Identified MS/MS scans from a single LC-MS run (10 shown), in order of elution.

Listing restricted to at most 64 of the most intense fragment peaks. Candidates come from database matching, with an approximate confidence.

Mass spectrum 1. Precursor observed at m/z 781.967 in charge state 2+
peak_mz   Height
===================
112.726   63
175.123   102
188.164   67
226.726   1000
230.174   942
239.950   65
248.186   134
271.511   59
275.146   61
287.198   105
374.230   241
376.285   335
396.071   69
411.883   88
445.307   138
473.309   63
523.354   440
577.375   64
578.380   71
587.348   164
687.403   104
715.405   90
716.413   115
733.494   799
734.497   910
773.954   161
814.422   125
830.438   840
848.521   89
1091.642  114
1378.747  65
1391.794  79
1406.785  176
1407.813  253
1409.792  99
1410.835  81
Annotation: 376.285 = y1 +K[+229.1629], 523.354 = y2 +F, 733.494 = y4 +PI, 848.521 = y5 +D, 287.198 = b1 +[+229.1629]-G, 374.230 = b2 +S, 473.309 = b3 +V, 587.348 = b4 +N, 715.405 = b5 +Q, 830.438 = b6 +D, 445.307 = a3, 687.403 = a5, 230.174 = tag ion
Possible sequences:
#1 [+229.1629]-GSVNQDPIFK[+229.1629] (99%)
PTMs: a TMT 6/10/11-plex tag on the N-terminus and a TMT 6/10/11-plex tag on K10 | Formula: C65[13C]8H117N15[15N]2O20 | Backbone bonds with an ion: 8 of 9 | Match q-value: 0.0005 | Order not fixed by the main ion series: P7-I8

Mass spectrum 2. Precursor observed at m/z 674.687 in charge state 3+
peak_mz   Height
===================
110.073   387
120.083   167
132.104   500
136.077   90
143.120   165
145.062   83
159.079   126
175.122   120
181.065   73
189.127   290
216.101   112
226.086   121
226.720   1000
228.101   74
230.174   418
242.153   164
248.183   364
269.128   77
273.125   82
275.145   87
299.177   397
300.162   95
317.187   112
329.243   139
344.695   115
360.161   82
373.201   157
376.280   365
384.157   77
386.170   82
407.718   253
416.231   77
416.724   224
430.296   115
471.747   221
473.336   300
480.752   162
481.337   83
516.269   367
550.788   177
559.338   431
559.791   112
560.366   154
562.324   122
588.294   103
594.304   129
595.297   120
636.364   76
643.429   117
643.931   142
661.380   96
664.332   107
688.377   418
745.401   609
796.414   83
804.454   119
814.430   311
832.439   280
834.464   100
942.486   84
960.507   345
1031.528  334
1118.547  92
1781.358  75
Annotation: 132.104 = y1 +L, 189.127 = y2 +G, 317.187 = y3 +Q, 329.243 = b1 +[+229.1629]-V, 430.296 = b2 +T, 559.338 = b3 +E, 688.377 = b4 +E, 745.401 = b5 +G, 832.439 = b6 +S, 960.507 = b7 +Q, 1031.528 = b8 +A, 1118.547 = b9 +S, 299.177 = y3-H2O, 300.162 = y3-NH3, 814.430 = b6-H2O, 942.486 = b7-H2O, 273.125 = internal-GSQ, 230.174 = tag ion
Possible sequences:
#1 [+229.1629]-VTEEGSQASSSSAAAIQGL (99%)
PTMs: a TMT 6/10/11-plex tag on the N-terminus | Formula: C80[13C]4H141N22[15N]O34 | Backbone bonds with an ion: 12 of 18 | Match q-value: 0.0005 | Order not fixed by the main ion series: S10-I16

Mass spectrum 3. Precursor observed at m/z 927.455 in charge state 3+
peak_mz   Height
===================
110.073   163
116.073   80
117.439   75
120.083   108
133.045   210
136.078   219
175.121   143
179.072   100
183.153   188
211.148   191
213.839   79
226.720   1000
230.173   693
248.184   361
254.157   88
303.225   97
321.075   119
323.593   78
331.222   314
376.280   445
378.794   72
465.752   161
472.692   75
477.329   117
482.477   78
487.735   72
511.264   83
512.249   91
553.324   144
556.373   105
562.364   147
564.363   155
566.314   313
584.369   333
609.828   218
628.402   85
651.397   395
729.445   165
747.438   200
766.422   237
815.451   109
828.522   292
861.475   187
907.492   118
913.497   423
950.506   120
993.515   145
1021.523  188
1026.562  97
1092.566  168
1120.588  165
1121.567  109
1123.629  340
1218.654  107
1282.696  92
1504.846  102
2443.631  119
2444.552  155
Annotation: 376.280 = y1 +K[+229.1629], 477.329 = y2 +T, 564.363 = y3 +S, 651.397 = y4 +S, 766.422 = y5 +D, 913.497 = y6 +F, 1026.562 = y7 +L, 1123.629 = y8 +P, 331.222 = b1 +[+229.1629]-T, 584.369 = b4 +PGV, 747.438 = b5 +Y, 861.475 = b6 +N, 1021.523 = b7 +C[+57.0215], 1120.588 = b8 +V, 553.324 = y8-H2O^2, 303.225 = a1, 556.373 = a4, 993.515 = a7, 254.157 = internal-PGV, 120.083 = immonium F, 133.045 = immonium C(cam), 136.078 = immonium Y, 230.173 = tag ion
Possible sequences:
#1 [+229.1629]-TPGVYNC[+57.0215]VC[+57.0215]C[+57.0215]DTPLFDSSTK[+229.1629] via the M+1 peak (99%)
PTMs: a TMT 6/10/11-plex tag on the N-terminus, carbamidomethylation on C7, carbamidomethylation on C9, carbamidomethylation on C10 and a TMT 6/10/11-plex tag on K20 | Formula: C113[13C]8H189N27[15N]2O39S3 | Backbone bonds with an ion: 14 of 19 | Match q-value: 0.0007 | Order not fixed by the main ion series: P2-V4, C9-T12

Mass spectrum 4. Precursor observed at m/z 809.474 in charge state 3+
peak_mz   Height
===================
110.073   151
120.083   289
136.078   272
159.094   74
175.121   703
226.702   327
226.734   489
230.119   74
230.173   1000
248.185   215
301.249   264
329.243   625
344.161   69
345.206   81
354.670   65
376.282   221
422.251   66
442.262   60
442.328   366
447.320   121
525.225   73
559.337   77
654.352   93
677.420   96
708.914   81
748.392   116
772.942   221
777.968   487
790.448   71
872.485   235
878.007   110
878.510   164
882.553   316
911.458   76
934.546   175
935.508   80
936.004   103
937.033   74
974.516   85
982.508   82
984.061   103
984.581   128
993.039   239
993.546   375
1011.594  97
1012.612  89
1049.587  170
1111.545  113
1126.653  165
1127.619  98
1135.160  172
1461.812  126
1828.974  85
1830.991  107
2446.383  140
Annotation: 175.121 = y1 +R, 882.553 = y8, 1011.594 = y9 +E, 777.968 = y12^2 +GK[+229.1629]E, 993.039 = y15^2 +PW[+31.9898]D, 1049.587 = y16^2 +L, 329.243 = b1 +[+229.1629]-V, 442.328 = b2 +L, 872.485 = b5 +PW[+31.9898]D, 772.942 = b9^2, 878.007 = b11^2 +PL, 934.546 = b12^2 +L, 1126.653 = b16^2, 344.161 = y3-NH3, 935.508 = y14-H2O^2, 936.004 = y14-NH3^2, 301.249 = a1, 748.392 = internal-W[+31.9898]DGK[+229.1629], 159.094 = immonium W, 230.173 = tag ion, 878.510 = b11^2 13C, 993.546 = y15^2 13C, 1012.612 = y9 13C
Possible sequences:
#1 [+229.1629]-VLPW[+31.9898]DGK[+229.1629]EEPLLVVADR (85%)
PTMs: a TMT 6/10/11-plex tag on the N-terminus, dioxidation on W4 and a TMT 6/10/11-plex tag on K7 | Formula: C105[13C]8H182N24[15N]2O32 | Backbone bonds with an ion: 8 of 16 | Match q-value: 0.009 | Order not fixed by the main ion series: P3-D5, G6-E8, P10-L11, V13-D16

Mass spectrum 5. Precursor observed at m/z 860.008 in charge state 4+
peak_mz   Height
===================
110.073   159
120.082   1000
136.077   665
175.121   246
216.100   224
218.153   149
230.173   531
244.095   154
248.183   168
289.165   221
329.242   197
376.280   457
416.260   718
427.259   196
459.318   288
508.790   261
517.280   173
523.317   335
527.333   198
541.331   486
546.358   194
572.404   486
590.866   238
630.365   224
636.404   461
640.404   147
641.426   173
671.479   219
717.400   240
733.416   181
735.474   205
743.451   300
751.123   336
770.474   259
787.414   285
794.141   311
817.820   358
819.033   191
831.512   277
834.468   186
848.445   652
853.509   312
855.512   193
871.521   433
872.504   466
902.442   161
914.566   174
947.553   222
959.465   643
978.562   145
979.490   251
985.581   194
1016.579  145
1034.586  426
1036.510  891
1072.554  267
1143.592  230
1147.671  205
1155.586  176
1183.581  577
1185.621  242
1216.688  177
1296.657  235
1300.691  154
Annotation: 175.121 = y1 +R, 289.165 = y2 +N, 517.280 = y4 +VE, 630.365 = y5 +L, 743.451 = y6 +L, 985.581 = y8 +LE, 1300.691 = y11 +DEA, 831.512 = b3 +[+229.1629]-K[+229.1629]ED, 416.260 = b3^2, 541.331 = b5^2 +LH, 590.866 = b6^2 +V, 640.404 = b7^2 +V, 819.033 = b8^2 +K[+229.1629], 546.358 = b8^3, 751.123 = b14^3, 794.141 = b15^3 +E, 817.820 = b16^3 +A, 855.512 = b17^3 +L, 427.259 = internal-ALEL, 110.073 = immonium H, 230.173 = tag ion
Possible sequences:
#1 [+229.1629]-K[+229.1629]EDLHVVK[+229.1629]PTTTVDEALELLVENR via the M+1 peak (99%)
PTMs: a TMT 6/10/11-plex tag on the N-terminus, a TMT 6/10/11-plex tag on K1 and a TMT 6/10/11-plex tag on K8 | Formula: C144[13C]12H262N35[15N]3O47 | Backbone bonds with an ion: 15 of 23 | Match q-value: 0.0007 | Order not fixed by the main ion series: K1-D3, L4-H5, P9-V13, V21-E22

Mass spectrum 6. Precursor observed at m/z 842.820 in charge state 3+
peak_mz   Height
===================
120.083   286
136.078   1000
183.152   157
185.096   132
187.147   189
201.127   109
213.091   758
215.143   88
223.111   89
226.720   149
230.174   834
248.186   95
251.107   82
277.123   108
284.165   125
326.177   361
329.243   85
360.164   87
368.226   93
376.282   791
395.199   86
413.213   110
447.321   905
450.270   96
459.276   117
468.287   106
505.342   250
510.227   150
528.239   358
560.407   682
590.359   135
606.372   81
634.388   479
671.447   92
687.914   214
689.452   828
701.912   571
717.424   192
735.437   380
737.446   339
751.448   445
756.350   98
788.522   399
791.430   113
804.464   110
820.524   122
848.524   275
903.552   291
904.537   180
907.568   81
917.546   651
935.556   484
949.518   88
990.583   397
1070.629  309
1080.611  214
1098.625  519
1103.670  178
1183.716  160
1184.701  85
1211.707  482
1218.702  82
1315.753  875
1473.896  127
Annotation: 376.282 = y1 +K[+229.1629], 447.321 = y2 +A, 560.407 = y3 +L, 689.452 = y4 +E, 788.522 = y5 +V, 903.552 = y6 +D, 990.583 = y7 +S, 1103.670 = y8 +L, 1218.702 = y9 +D, 1315.753 = y10 +P, 505.342 = b2 +K[+229.1629]F, 634.388 = b3 +E, 735.437 = b4 +T, 368.226 = b4^2, 848.524 = b5 +L, 935.556 = b6 +S, 468.287 = b6^2, 1098.625 = b7 +Y, 1211.707 = b8 +L, 671.447 = y4-H2O, 717.424 = b4-H2O, 917.546 = b6-H2O, 459.276 = b6-H2O^2, 1080.611 = b7-H2O, 820.524 = a5, 907.568 = a6, 1070.629 = a7, 1183.716 = a8, 185.096 = internal-PD-CO, 187.147 = internal-TL-CO, 201.127 = internal-LS, 213.091 = internal-PD, 215.143 = internal-TL, 223.111 = internal-SY-CO, 251.107 = internal-SY, 277.123 = internal-FE, 326.177 = internal-LPD, 413.213 = internal-PDLS, 528.239 = internal-PDLSD, 120.083 = immonium F, 136.078 = immonium Y, 230.174 = tag ion, 1184.701 = a8 13C
Possible sequences:
#1 K[+229.1629]FETLSYLPDLSDVELAK[+229.1629] (98%)
PTMs: a TMT 6/10/11-plex tag on K1 and a TMT 6/10/11-plex tag on K18 | Formula: C111[13C]8H190N22[15N]2O35 | Backbone bonds with an ion: 16 of 17 | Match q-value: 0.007 | Order not fixed by the main ion series: K1-F2

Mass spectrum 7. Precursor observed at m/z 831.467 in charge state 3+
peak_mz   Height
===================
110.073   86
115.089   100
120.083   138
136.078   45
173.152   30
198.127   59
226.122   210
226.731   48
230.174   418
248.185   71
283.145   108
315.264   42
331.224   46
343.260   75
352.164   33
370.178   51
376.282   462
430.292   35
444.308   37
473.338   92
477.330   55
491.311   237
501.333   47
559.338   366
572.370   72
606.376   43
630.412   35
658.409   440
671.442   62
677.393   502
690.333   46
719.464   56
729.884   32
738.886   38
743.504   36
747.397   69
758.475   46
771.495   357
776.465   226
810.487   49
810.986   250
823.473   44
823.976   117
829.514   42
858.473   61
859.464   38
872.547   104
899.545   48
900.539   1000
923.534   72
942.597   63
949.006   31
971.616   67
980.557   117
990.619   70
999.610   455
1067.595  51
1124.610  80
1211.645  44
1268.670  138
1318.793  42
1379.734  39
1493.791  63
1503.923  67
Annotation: 376.282 = y1 +K[+229.1629], 491.311 = y2 +D, 677.393 = y3 +W, 776.465 = y4 +V, 923.534 = y5 +F, 980.557 = y6 +G, 1067.595 = y7 +S, 1124.610 = y8 +G, 1211.645 = y9 +S, 1268.670 = y10 +G, 1493.791 = y12 +PQ, 747.397 = y12^2, 331.224 = b1 +[+229.1629]-T, 444.308 = b2 +L, 559.338 = b3 +D, 658.409 = b4 +V, 771.495 = b5 +L, 900.539 = b6 +E, 999.610 = b7 +V, 738.886 = y12-NH3^2, 630.412 = a4, 743.504 = a5, 872.547 = a6, 971.616 = a7, 198.127 = internal-PQ-CO, 226.122 = internal-PQ, 283.145 = internal-PQG, 370.178 = internal-PQGS, 120.083 = immonium F, 230.174 = tag ion
Possible sequences:
#1 [+229.1629]-TLDVLEVPQGSGSGFVWDK[+229.1629] (99%)
PTMs: a TMT 6/10/11-plex tag on the N-terminus and a TMT 6/10/11-plex tag on K19 | Formula: C108[13C]8H180N24[15N]2O34 | Backbone bonds with an ion: 17 of 18 | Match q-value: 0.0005 | Order not fixed by the main ion series: P8-Q9

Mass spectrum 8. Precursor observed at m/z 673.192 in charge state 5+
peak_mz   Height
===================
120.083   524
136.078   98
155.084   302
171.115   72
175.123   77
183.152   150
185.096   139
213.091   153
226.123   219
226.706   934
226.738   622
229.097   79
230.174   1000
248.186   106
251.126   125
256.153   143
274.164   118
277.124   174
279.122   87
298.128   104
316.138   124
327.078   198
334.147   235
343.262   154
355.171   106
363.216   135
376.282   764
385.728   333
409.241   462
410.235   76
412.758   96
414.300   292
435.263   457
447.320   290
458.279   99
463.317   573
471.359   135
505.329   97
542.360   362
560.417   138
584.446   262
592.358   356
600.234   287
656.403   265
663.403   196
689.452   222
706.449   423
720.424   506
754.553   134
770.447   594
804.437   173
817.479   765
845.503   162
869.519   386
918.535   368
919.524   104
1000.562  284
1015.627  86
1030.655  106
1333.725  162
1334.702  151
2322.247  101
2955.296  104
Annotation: 376.282 = y1 +K[+229.1629], 463.317 = y2 +S, 592.358 = y3 +E, 663.403 = y4 +A, 720.424 = y5 +G, 817.479 = y6 +P, 409.241 = y6^2, 918.535 = y7 +T, 845.503 = y12^2, 343.262 = b1 +[+229.1629]-L, 414.300 = b2 +A, 542.360 = b3 +Q, 656.403 = b4 +N, 770.447 = b5 +N, 869.519 = b6 +V, 1000.562 = b7 +M, 1333.725 = b10 +FEG, 1015.627 = b14^2, 155.084 = internal-PG, 171.115 = internal-GI, 185.096 = internal-PS, 226.123 = internal-PGA, 229.097 = internal-NN, 251.126 = internal-MF-CO, 277.124 = internal-FE, 279.122 = internal-MF, 298.128 = internal-PSM-H2O, 316.138 = internal-PSM, 334.147 = internal-FEG, 355.171 = internal-PGAE, 471.359 = internal-LK[+229.1629], 584.446 = internal-LLK[+229.1629], 120.083 = immonium F, 230.174 = tag ion, 919.524 = y7 13C
Possible sequences:
#1 [+229.1629]-LAQNNVMFEGILLK[+229.1629]PSMVTPGAESK[+229.1629] (99%)
PTMs: a TMT 6/10/11-plex tag on the N-terminus, a TMT 6/10/11-plex tag on K14 and a TMT 6/10/11-plex tag on K25 | Formula: C142[13C]12H256N33[15N]3O42S2 | Backbone bonds with an ion: 17 of 24 | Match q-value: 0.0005 | Order not fixed by the main ion series: F8-G10, P15-V18

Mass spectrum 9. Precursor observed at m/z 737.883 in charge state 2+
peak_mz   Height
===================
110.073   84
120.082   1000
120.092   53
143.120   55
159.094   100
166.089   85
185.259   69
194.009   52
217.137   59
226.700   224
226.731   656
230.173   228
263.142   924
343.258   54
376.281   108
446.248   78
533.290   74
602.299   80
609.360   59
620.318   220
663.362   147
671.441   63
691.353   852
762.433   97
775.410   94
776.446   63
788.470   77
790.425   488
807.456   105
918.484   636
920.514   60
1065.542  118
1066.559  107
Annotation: 166.089 = y1 +F, 263.142 = y2 +P, 446.248 = b2 +[+229.1629]-SE, 533.290 = b3 +S, 620.318 = b4 +S, 691.353 = b5 +A, 790.425 = b6 +V, 918.484 = b7 +Q, 1065.542 = b8 +F, 602.299 = b4-H2O, 663.362 = a5, 762.433 = a6, 120.082 = immonium F, 230.173 = tag ion, 1066.559 = b8 13C
Possible sequences:
#1 [+229.1629]-SESSAVQFFPF (99%)
PTMs: a TMT 6/10/11-plex tag on the N-terminus | Formula: C67[13C]4H100N13[15N]O20 | Backbone bonds with an ion: 9 of 10 | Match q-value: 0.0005 | Order not fixed by the main ion series: S1-E2

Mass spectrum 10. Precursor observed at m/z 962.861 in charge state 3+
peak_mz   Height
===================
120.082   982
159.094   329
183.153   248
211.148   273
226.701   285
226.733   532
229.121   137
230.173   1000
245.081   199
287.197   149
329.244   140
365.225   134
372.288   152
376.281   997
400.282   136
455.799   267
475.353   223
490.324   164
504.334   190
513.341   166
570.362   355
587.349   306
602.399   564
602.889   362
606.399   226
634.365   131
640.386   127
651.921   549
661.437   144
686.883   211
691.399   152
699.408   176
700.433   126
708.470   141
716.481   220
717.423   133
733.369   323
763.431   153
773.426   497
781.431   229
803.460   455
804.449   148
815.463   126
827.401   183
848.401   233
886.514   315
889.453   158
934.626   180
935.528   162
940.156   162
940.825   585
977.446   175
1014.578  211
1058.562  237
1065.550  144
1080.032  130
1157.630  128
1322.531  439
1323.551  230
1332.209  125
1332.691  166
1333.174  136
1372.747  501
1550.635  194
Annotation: 376.281 = y1 +K[+229.1629], 513.341 = y2 +H, 570.362 = y3 +G, 699.408 = y4 +E, 1058.562 = y7 +MDL, 1157.630 = y8 +V, 587.349 = b5, 773.426 = b6 +W, 886.514 = b7 +I, 1014.578 = b8 +Q, 120.082 = immonium F, 159.094 = immonium W, 230.173 = tag ion
Possible sequences:
#1 [+229.1629]-AAGASWIQLDEPLFVMDLEGHK[+229.1629] via the M+1 peak (90%)
PTMs: a TMT 6/10/11-plex tag on the N-terminus and a TMT 6/10/11-plex tag on K22 | Formula: C126[13C]8H207N29[15N]2O37S | Backbone bonds with an ion: 10 of 21 | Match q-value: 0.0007 | Order not fixed by the main ion series: A1-S5, L9-F14, M16-L18

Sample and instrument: The biological material was derived from Arabidopsis thaliana. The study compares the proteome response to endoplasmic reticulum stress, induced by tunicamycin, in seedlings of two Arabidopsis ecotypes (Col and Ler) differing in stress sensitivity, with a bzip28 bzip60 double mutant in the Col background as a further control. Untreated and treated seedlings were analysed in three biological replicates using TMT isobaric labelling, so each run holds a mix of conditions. Recorded for this sample: material: whole seedlings. Peptides were generated by digestion with trypsin. Recorded with HCD fragmentation (instrument: Q Exactive).